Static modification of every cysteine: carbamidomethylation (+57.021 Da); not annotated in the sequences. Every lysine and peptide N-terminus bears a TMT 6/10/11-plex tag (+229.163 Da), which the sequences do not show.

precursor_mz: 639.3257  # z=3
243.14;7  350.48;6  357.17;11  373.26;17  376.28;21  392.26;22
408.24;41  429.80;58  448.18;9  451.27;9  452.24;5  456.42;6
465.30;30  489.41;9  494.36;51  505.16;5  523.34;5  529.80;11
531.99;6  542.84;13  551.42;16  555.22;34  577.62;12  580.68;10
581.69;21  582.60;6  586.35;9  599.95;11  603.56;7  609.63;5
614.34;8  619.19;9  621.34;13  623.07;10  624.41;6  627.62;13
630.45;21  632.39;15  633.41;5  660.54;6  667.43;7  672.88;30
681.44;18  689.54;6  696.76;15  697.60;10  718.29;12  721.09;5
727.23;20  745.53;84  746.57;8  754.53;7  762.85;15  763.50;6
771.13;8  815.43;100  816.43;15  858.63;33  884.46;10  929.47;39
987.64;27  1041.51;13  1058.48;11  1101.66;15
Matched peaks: 392.26 [y3]; 555.22 [y4]; 718.29 [y5]; 815.43 [y6]; 408.24 [y6++]; 929.47 [y7]; 465.30 [y7++]; 1058.48 [y8]; 529.80 [y8++]; 586.35 [y9++]; 632.39 [b4]; 745.53 [b5]; 858.63 [b6]; 429.80 [b6++]; 987.64 [b7]; 494.36 [b7++]; 1101.66 [b8]; 551.42 [b8++]; 599.95 [b9++]; 681.44 [b10++]; 762.85 [b11++]; 1041.51 [y8-NH3]; 614.34 [b4-H2O]; 633.41 [b4 13C]; 746.57 [b5 13C]; 816.43 [y6 13C]
First choice: MASLLLENPYYGCR
Confidence: confident, 99%
PTMs: only the fixed ones
Molecular formula: C82[13C]4H135N20[15N]O24S2
Monoisotopic mass: 1914.9535 Da
Bonds covered: 8 of 13
Source protein: Protein ABHD18 (ABHD18, Q0P651)
Observed mass: 1914.955 Da
Order taken from the database: M1-L4, G12-R14

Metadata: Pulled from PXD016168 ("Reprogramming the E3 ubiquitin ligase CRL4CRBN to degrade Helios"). Derived from Homo sapiens. Proteolysis was carried out with trypsin. MS2 spectra: CID, acquired on Orbitrap Fusion Lumos. Fragment masses are of low resolution, good to about 0.5 m/z.